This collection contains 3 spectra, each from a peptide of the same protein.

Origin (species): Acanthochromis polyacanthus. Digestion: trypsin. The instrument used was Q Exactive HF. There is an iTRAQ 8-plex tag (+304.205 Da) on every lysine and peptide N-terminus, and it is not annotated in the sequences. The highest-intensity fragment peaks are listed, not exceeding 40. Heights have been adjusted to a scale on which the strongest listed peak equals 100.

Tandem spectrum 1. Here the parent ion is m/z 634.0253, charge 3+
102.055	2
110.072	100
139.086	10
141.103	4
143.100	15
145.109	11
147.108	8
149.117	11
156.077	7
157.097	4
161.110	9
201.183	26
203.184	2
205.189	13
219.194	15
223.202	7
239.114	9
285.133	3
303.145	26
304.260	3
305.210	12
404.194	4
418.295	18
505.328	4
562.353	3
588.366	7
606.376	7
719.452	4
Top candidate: ISTISEKETHF
Estimated confidence: very strong
Could also be: -
Labelled peaks:
102.055	2	Imm-E
110.072	100	Imm-H
139.086	10	?
141.103	4	?
143.100	15	?
145.109	11	?
147.108	8	?
149.117	11	?
156.077	7	?
157.097	4	?
161.110	9	?
201.183	26	?
203.184	2	?
205.189	13	?
219.194	15	?
223.202	7	?
239.114	9	int(TH)
285.133	3	y2-H2O
303.145	26	y2
304.260	3	?
305.210	12	cleaved tag
404.194	4	y3
418.295	18	b1
505.328	4	b2
562.353	3	int(EK)
588.366	7	b3-H2O
606.376	7	b3
719.452	4	b4

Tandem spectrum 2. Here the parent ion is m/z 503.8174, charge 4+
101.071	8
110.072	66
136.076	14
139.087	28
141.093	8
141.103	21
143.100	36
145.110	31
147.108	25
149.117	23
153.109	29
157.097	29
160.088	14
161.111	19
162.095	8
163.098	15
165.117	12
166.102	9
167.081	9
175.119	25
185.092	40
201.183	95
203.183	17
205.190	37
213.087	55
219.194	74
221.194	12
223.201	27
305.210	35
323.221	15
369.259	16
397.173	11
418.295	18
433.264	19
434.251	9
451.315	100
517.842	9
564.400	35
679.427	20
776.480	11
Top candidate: KLTTPSPDLK
Estimated confidence: very strong
Could also be: -
Labelled peaks:
101.071	8	?
110.072	66	?
136.076	14	?
139.087	28	?
141.093	8	?
141.103	21	?
143.100	36	?
145.110	31	?
147.108	25	?
149.117	23	?
153.109	29	?
157.097	29	?
160.088	14	?
161.111	19	?
162.095	8	?
163.098	15	?
165.117	12	?
166.102	9	?
167.081	9	?
175.119	25	?
185.092	40	?
201.183	95	?
203.183	17	?
205.190	37	?
213.087	55	?
219.194	74	?
221.194	12	?
223.201	27	?
305.210	35	cleaved tag
323.221	15	?
369.259	16	b1++
397.173	11	?
418.295	18	?
433.264	19	?
434.251	9	?
451.315	100	y1
517.842	9	b4-H2O++
564.400	35	y2
679.427	20	y3
776.480	11	y4

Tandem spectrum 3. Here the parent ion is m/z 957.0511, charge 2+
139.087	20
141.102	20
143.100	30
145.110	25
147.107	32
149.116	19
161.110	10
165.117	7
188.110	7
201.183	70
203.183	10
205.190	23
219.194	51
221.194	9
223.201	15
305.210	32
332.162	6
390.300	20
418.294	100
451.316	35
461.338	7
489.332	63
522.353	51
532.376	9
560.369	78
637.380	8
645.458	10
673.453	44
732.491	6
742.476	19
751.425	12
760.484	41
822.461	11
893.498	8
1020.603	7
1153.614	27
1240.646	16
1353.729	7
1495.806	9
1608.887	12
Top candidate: LAALSPYAANDAK
Estimated confidence: very strong
Could also be: -
Labelled peaks:
139.087	20	?
141.102	20	?
143.100	30	?
145.110	25	?
147.107	32	?
149.116	19	?
161.110	10	?
165.117	7	?
188.110	7	?
201.183	70	?
203.183	10	?
205.190	23	?
219.194	51	?
221.194	9	?
223.201	15	?
305.210	32	cleaved tag
332.162	6	int(PYA)
390.300	20	a1
418.294	100	b1
451.316	35	y1
461.338	7	a2
489.332	63	b2
522.353	51	y2
532.376	9	a3
560.369	78	b3
637.380	8	y3
645.458	10	a4
673.453	44	b4
732.491	6	a5
742.476	19	b5-H2O
751.425	12	y4
760.484	41	b5
822.461	11	y5
893.498	8	y6
1020.603	7	b7
1153.614	27	y8
1240.646	16	y9
1353.729	7	y10
1495.806	9	y12
1608.887	12	?

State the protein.
Transporter (A0A3Q1ENA1).

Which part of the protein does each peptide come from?
KLTTPSPDLK (568-577), LAALSPYAANDAK (582-594), ISTISEKETHF (601-611).

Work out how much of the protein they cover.
6% of the sequence (34 out of 611 residues).